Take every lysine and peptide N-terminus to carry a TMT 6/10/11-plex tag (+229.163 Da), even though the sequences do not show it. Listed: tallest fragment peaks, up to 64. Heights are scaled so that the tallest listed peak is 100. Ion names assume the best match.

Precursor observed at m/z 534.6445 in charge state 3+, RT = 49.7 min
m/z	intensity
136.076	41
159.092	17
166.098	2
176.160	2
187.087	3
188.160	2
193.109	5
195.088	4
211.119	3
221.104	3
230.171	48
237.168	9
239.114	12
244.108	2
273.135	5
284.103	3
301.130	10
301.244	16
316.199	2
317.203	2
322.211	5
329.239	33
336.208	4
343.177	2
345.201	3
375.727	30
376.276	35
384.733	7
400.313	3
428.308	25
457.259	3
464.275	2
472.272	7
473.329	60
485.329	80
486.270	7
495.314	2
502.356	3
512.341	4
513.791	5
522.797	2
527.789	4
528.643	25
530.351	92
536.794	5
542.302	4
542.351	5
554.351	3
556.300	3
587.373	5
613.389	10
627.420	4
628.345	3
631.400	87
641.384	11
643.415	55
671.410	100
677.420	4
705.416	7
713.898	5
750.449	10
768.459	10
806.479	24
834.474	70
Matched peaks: 376.276 -> y1 +K, 473.329 -> y2 +P, 237.168 -> y2^2, 530.351 -> y3 +G, 631.400 -> y4 +T, 316.199 -> y4^2, 768.459 -> y5 +H, 384.733 -> y5^2, 329.239 -> b1 +V, 428.308 -> b2 +V, 485.329 -> b3 +G, 671.410 -> b4 +W, 834.474 -> b5 +Y, 486.270 -> b6^2 +H, 536.794 -> b7^2 +T, 512.341 -> y3-H2O, 613.389 -> y4-H2O, 750.449 -> y5-H2O, 375.727 -> y5-H2O^2, 457.259 -> y6-H2O^2, 628.345 -> y9-H2O^2, 527.789 -> b7-H2O^2, 556.300 -> b8-H2O^2, 301.244 -> a1, 400.313 -> a2, 643.415 -> a4, 806.479 -> a5, 528.643 -> parent-H2O^3, 211.119 -> HT-CO internal, 221.104 -> HT-H2O internal, 239.114 -> HT internal, 244.108 -> GW internal, 273.135 -> YH-CO internal, 301.130 -> YH internal, 343.177 -> VGW internal, 136.076 -> imm. Y, 159.092 -> imm. W, 230.171 -> cleaved tag
Peptide candidates:
* VVGWYHTGPK, 0.99
Molecular formula: C71[13C]8H118N16[15N]2O17
Calculated mass: 1600.9131 Da
Explained intensity: 90%
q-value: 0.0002
Order taken from the database: none

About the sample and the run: Species: Drosophila melanogaster. The sample: run type: fraction series; strain: w1118; material: thorax (skeletal muscle), male; mixed conditions: age 1 week and 8 weeks; fraction: 14. The sample was digested using trypsin. Fragmentation by HCD; spectra measured on Orbitrap Fusion.